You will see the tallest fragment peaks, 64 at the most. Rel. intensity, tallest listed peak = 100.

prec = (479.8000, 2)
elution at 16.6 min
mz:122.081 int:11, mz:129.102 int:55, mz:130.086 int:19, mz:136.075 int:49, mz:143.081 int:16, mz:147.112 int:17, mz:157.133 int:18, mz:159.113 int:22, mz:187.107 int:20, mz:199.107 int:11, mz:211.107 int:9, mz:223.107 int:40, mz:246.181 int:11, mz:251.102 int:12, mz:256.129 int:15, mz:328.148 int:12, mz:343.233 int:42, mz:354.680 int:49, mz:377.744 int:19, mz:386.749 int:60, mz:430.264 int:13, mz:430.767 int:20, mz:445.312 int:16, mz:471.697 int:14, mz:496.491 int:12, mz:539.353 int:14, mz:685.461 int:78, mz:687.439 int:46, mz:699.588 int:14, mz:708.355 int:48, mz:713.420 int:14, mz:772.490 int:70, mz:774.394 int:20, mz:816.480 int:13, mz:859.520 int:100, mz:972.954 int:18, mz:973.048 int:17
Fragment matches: 147.112 y1 +K; 246.181 y2 +V; 685.461 y6; 343.233 y6(2+); 772.490 y7 +S; 386.749 y7(2+); 859.520 y8 +S; 430.264 y8(2+); 187.107 b2 +VS; 713.420 b7; 129.102 y1-H2O; 130.086 y1-NH3; 377.744 y7-H2O(2+); 256.129 b3-H2O; 159.113 a2; 199.107 int(PT); 539.353 int(PTKLV)
Peptide: VSSPTKLVK
Estimated confidence: 99%
PTMs: none
Molecular formula: C43H79N11O13
Calculated mass: 957.5859 Da
Bond coverage: 5 of 8
Source protein: Dynein heavy chain (SS50377_13758, V6LR57)
Protein positions: 3420-3428
Species: Spironucleus salmonicida

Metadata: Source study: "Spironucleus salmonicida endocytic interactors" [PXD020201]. The sample derives from Spironucleus salmonicida. Sample details: extract: native anti-HA co-immunoprecipitation eluate. Proteolytic enzyme: trypsin. Spectrometer: Orbitrap Fusion Lumos.